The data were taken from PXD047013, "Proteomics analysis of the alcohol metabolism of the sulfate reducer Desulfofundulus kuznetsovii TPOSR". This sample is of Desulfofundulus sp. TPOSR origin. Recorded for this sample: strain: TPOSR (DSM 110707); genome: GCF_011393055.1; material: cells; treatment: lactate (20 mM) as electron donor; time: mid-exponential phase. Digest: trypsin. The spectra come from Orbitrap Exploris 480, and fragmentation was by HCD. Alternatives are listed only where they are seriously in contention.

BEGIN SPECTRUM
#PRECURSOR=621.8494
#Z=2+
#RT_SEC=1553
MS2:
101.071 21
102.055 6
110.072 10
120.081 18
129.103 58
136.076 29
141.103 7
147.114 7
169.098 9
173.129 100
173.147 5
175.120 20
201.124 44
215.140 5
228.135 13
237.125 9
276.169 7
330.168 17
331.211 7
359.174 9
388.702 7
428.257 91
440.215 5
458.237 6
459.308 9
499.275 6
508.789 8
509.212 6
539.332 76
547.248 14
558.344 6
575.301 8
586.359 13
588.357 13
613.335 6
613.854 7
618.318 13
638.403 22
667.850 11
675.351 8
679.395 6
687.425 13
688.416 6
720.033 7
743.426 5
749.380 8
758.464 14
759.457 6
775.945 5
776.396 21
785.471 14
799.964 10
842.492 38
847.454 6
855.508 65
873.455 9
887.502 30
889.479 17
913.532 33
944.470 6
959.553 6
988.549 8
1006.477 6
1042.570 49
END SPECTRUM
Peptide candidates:
1) (-17.03)-QYIPAVEKGVR (secure, 99%)
Modified residues: cyclisation to pyroglutamate on the N-terminus
Formula: C57H91N15O16
Mass error: +6.0 ppm
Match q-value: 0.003
Protein: Elongation factor G (SAMN02745219_00901, A0A1M6DGA6)
Identified fragments: 175.12 (y1), 331.21 (y3), 459.31 (y4), 588.36 (y5), 687.43 (y6), 758.46 (y7), 855.51 (y8), 428.26 (y8++), 613.34 (precursor-NH3++), 101.07 (immonium Q), 102.06 (immonium E), 136.08 (immonium Y)